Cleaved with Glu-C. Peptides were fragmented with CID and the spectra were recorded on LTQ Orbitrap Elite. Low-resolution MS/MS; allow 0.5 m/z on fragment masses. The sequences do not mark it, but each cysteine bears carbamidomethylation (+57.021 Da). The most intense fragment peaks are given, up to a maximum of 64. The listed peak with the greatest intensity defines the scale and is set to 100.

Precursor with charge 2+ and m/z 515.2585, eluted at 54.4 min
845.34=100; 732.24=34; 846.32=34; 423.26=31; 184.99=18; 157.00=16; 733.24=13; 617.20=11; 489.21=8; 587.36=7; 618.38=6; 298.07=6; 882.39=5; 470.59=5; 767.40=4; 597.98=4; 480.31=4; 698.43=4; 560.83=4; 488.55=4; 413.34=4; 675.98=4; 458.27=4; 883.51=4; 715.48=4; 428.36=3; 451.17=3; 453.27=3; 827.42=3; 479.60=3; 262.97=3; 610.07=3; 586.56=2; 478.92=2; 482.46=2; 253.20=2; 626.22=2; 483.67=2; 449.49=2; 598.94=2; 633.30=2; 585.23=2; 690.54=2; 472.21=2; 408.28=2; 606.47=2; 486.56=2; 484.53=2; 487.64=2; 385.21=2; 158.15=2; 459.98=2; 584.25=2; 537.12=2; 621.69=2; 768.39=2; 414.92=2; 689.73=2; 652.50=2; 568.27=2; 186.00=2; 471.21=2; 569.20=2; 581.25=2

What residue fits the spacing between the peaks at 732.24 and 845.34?
The residue matching the gap of 113.10 is leucine or isoleucine (L/I), residue mass 113.08.

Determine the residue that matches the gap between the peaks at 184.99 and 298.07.
Observed difference: 113.08. Matching residue: leucine or isoleucine (L/I). Residue mass: 113.08.

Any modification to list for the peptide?
No.

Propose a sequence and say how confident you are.
AILDKPEDE
Reliability: very strong, 99%

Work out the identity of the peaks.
[(157.00, "a2"), (184.99, "b2"), (262.97, "y2"), (298.07, "b3"), (423.26, "y7 2+"), (489.21, "y4"), (617.20, "y5"), (618.38, "y5 13C"), (732.24, "y6"), (733.24, "y6 13C"), (767.40, "b7"), (768.39, "b7 13C"), (827.42, "y7-H2O"), (845.34, "y7"), (846.32, "y7 13C"), (882.39, "b8"), (883.51, "b8 13C")]

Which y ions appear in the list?
y2, y4, y5, y6 and y7.

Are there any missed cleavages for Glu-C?
1, on the C-terminal side of E7.

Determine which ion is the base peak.
m/z 845.34 is identified as y7, representing the last 7 residues (LDKPEDE), charge 1+.